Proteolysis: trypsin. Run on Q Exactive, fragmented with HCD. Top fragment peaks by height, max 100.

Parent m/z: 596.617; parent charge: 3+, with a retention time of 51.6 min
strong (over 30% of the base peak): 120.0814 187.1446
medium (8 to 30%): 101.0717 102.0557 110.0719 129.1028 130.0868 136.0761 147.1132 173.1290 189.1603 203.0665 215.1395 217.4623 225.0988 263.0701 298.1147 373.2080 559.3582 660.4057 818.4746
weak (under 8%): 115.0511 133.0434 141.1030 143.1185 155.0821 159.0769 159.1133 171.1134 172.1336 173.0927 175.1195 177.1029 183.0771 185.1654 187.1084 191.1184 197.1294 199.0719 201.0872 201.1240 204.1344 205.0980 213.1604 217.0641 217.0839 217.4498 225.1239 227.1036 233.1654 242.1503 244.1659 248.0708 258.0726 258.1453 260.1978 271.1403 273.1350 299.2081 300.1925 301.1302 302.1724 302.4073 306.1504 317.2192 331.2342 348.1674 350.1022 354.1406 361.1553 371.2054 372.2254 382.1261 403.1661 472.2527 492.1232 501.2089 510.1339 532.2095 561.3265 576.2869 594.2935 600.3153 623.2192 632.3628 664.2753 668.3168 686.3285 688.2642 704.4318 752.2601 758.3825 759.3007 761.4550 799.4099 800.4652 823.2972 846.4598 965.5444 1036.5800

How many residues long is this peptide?
Its length is 15 residues.

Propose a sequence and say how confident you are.
* M(+15.99)DSC(+57.02)IEAFGTTKQKR [0.99]

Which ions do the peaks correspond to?
120.0814  imm F
818.4746  y7+
102.0557  imm E
263.0701  b2+
559.3582  y4+
101.0717  imm Q
660.4057  y5+
761.4550  y6+
965.5444  y8+
623.2192  b5+
510.1339  b4+
133.0434  imm C(cam)
800.4652  y7-H2O+
199.0719  b2-CH4SO+
1036.5800  y9+
759.3007  b7-CH4SO+
823.2972  b7+
752.2601  b6+
361.1553  internal-SC(+57.02)I
492.1232  b4-H2O+
175.1195  y1+
372.2254  y6-H2O++
350.1022  b3+
688.2642  b6-CH4SO+
403.1661  internal-C(+57.02)IE

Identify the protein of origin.
DNA-directed RNA polymerase I subunit RPA49 (POLR1E, Q9GZS1), residues 135 to 149.